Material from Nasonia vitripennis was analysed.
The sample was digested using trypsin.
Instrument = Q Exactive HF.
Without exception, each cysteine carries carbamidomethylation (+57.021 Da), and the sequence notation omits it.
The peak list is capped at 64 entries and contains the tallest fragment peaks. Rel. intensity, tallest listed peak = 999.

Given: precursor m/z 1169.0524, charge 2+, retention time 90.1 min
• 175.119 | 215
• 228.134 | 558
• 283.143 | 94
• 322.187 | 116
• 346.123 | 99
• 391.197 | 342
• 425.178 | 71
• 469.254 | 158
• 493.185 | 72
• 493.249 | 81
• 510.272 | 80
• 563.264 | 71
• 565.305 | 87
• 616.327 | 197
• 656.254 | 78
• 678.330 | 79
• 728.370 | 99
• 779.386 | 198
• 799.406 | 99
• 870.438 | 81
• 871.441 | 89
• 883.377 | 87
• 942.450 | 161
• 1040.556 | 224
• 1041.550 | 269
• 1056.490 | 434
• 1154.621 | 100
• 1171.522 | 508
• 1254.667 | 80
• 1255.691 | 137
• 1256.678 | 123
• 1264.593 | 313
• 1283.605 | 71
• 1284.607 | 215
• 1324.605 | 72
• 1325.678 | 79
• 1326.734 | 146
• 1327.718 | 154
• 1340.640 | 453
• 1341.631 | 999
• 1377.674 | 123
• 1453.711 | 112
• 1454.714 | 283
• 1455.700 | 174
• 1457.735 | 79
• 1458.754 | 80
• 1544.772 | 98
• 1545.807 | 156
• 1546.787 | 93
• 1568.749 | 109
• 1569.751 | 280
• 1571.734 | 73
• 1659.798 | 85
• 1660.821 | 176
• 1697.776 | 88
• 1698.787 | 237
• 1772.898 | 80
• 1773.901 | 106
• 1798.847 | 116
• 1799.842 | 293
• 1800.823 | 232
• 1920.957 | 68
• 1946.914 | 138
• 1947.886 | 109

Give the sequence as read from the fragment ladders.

The precursor sits at m/z 1169.0524 with charge 2+, so the neutral mass is 2336.090 Da.

y ladder as read from the C-terminus, with water plus a proton (19.018) as the base:
y1 175.119: +156.101 = R
y2 322.187: +147.068 = F
y3 469.254: +147.067 = F
y4 616.327: +147.073 = F
y5 779.386: +163.059 = Y
y6 942.450: +163.064 = Y
y7 1056.490: +114.040 = N
y8 1171.522: +115.032 = possibly D
y9 1284.607: +113.085 = L/I
y10 1341.631: +57.024 = G
y11 1454.714: +113.083 = L/I
y12 1569.751: +115.037 = D
y13 1698.787: +129.036 = E
y14 1799.842: +101.055 = T
y15 1946.914: +147.072 = F
Mass difference, last y ion to MH+: 390.18 = a gap, left open

b series | from N-terminus | start H+ (1.007):
b2 228.134: +227.127 = a gap that may be A + R, or L/I + N, or Q + V (this step gives no order)
b3 391.197: +163.063 = Y
b 883.377: +492.180 = a gap, left open

Partial sequence: <gap 227.127>YFTEDLGL<gap 115.032>NYYFFFR. Mass does not tell L from I, so L stands for either.

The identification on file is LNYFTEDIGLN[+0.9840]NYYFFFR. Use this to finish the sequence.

227.127 = LN (calculated 227.127)
115.032 = N[+0.9840] (calculated 115.027)
Total: 2336.079 Da calculated, 2336.090 Da from the precursor.

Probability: 95%
Fragment matches: 175.12 (y1), 228.13 (b2), 322.19 (y2), 346.12 (internal TED), 391.20 (b3), 469.25 (y3), 616.33 (y4), 779.39 (y5), 883.38 (b7), 942.45 (y6), 1056.49 (y7), 1171.52 (y8), 1264.59 (b11-17), 1284.61 (y9), 1324.61 (y10-17), 1341.63 (y10), 1454.71 (y11), 1569.75 (y12), 1698.79 (y13), 1799.84 (y14), 1946.91 (y15)